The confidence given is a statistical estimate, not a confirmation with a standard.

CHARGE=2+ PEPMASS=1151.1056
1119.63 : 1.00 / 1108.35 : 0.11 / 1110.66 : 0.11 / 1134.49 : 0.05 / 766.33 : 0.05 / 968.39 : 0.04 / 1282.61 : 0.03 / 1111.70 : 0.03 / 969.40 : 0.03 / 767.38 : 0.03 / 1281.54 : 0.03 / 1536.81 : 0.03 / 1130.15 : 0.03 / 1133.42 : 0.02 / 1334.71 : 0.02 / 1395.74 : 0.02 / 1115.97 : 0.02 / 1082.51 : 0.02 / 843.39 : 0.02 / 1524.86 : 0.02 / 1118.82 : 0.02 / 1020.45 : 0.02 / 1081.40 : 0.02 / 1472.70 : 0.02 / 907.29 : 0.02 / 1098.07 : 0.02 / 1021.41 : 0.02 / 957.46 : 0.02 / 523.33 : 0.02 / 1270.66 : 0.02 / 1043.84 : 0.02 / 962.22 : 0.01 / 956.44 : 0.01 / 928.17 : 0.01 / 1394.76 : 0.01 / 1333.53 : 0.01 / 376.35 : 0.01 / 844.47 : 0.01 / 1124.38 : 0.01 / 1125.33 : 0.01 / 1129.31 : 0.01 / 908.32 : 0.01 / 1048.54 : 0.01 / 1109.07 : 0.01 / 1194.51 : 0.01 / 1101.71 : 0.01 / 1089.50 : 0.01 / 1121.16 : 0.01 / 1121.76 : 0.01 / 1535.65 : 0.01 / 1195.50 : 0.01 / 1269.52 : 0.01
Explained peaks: 766.33 (y4), 968.39 (y6 +SD), 1281.54 (y9 +SLI), 1535.65 (b12), 767.38 (y4 isotope), 969.40 (y6 isotope)
First choice: [TMT6plex]-M[Oxidation]SNSLEISLISDNEFK[TMT6plex]
Confidence: 90%
Mods: a TMT 6/10/11-plex tag on the N-terminus, oxidation on M1 and a TMT 6/10/11-plex tag on K16; Theoretical neutral mass: 2300.1976 Da; Backbone bonds with an ion: 3 of 15; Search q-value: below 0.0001; From protein: Glycerophosphocholine phosphodiesterase GPCPD1 (Gpcpd1, Q8C0L9); Species: Mus musculus; Order not fixed by the main ion series: M1-I7, S8-I10, S11-D12, N13-K16

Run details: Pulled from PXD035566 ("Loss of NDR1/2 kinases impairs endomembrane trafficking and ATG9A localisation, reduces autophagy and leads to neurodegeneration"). Material from Mus musculus was analysed. Conditions of this sample: strain: C57BL/6J background; material: hippocampus; time: postnatal day 20; extract: total proteome (phospho-enrichment flow-through), high-pH reversed-phase fraction; tmt mix: 5 control and 5 Ndr1/2 double knockout hippocampi; fraction: high-pH fraction 4. Proteolysis was carried out with trypsin. Fragmentation: CID; instrument: Orbitrap Eclipse. Fragments were measured at unit resolution, so match them within 0.5 m/z.